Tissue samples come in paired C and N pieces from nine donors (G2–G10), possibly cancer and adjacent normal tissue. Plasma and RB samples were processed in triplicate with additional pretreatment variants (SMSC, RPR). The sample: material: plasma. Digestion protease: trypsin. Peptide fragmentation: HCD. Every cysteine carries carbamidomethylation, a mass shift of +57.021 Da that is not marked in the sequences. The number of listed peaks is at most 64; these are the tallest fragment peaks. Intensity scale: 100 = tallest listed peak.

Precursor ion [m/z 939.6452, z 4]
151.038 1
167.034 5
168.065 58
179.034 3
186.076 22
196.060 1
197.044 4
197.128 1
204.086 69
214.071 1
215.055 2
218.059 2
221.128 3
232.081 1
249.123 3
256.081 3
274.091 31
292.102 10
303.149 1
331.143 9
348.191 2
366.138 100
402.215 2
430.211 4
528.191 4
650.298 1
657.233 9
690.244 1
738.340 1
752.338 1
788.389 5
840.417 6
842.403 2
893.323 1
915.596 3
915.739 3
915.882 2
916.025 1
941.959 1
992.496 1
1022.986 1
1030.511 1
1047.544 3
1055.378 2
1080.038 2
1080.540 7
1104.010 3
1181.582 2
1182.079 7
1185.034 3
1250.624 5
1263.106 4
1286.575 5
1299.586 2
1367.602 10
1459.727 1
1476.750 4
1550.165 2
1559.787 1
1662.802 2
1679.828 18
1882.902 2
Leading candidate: CGLVPVLAENYN(+2278.81)K
Posterior probability: 0.90
Mods: an N-glycan of composition HexNAc5Hex6NeuAc1 on N12
Elemental formula: C152H247N23O83S
Monoisotopic mass: 3754.5535 Da
Mass error: -0.5 ppm
Matched intensity: 78%
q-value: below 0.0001
Measured neutral mass: 3754.552 Da
Interpreted peaks:
151.038 1 unassigned
167.034 5 unassigned
168.065 58 oxonium HexNAc-2H2O
179.034 3 unassigned
186.076 22 oxonium HexNAc-H2O
196.060 1 unassigned
197.044 4 unassigned
197.128 1 internal-VP
204.086 69 oxonium HexNAc
214.071 1 unassigned
215.055 2 unassigned
218.059 2 b2
221.128 3 unassigned
232.081 1 unassigned
249.123 3 unassigned
256.081 3 unassigned
274.091 31 oxonium NeuAc-H2O
292.102 10 oxonium NeuAc
303.149 1 a3
331.143 9 b3
348.191 2 unassigned
366.138 100 oxonium HexHexNAc
402.215 2 a4
430.211 4 b4
528.191 4 oxonium Hex2HexNAc
650.298 1 unassigned
657.233 9 oxonium HexHexNAcNeuAc
690.244 1 unassigned
738.340 1 y6
752.338 1 unassigned
788.389 5 unassigned
840.417 6 Y1(2+)
842.403 2 unassigned
893.323 1 unassigned
915.596 3 unassigned
915.739 3 unassigned
915.882 2 unassigned
916.025 1 unassigned
941.959 1 Y2(2+)
992.496 1 unassigned
1022.986 1 Y3(2+)
1030.511 1 y9-NH3
1047.544 3 y9
1055.378 2 unassigned
1080.038 2 unassigned
1080.540 7 unassigned
1104.010 3 Y4(2+)
1181.582 2 unassigned
1182.079 7 unassigned
1185.034 3 Y5(2+)
1250.624 5 unassigned
1263.106 4 unassigned
1286.575 5 unassigned
1299.586 2 unassigned
1367.602 10 unassigned
1459.727 1 unassigned
1476.750 4 Y0
1550.165 2 unassigned
1559.787 1 unassigned
1662.802 2 unassigned
1679.828 18 Y1
1882.902 2 Y2